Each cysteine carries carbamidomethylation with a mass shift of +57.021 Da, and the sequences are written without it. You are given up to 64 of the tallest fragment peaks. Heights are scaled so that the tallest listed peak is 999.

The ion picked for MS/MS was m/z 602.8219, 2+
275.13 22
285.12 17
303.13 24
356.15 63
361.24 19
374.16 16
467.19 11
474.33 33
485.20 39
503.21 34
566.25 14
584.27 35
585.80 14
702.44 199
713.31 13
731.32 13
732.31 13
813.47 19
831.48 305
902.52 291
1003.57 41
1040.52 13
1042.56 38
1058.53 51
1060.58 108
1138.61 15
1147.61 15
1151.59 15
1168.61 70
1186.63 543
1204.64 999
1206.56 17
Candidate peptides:
- GSGTAEVELK(+86.04)K | 90%
Molecular formula: C51H89N13O20
Precursor mass error: -4.5 ppm
Intensity explained: 77%
Bonds covered: 9 of 10
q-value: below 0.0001
Protein match: Pyruvate kinase PKM (Pkm, P52480)
Protein positions: 126-136
Measured neutral mass: 1203.629 Da
Stretches of unproven order: V7-E8
Ion assignments: 361.24 [y2 +K(+86.04)K]; 474.33 [y3 +L]; 702.44 [y5 +VE]; 831.48 [y6 +E]; 902.52 [y7 +A]; 1003.57 [y8 +T]; 1060.58 [y9 +G]; 1147.61 [y10 +S]; 303.13 [b4]; 374.16 [b5 +A]; 503.21 [b6 +E]; 731.32 [b8 +VE]; 1058.53 [b10 +LK(+86.04)]; 813.47 [y6-H2O]; 1042.56 [y9-H2O]; 285.12 [b4-H2O]; 356.15 [b5-H2O]; 485.20 [b6-H2O]; 584.27 [b7-H2O]; 713.31 [b8-H2O]; 1040.52 [b10-H2O]; 275.13 [a4]; 1204.64 [precursor]

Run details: The sample was prepared from Mus musculus. Recorded for this sample: material: kidney. Digest: trypsin. The experiment used timsTOF Pro as its mass spectrometer. These are deconvoluted peaks, so an ion of higher charge, the precursor included, can appear at its 1+ m/z.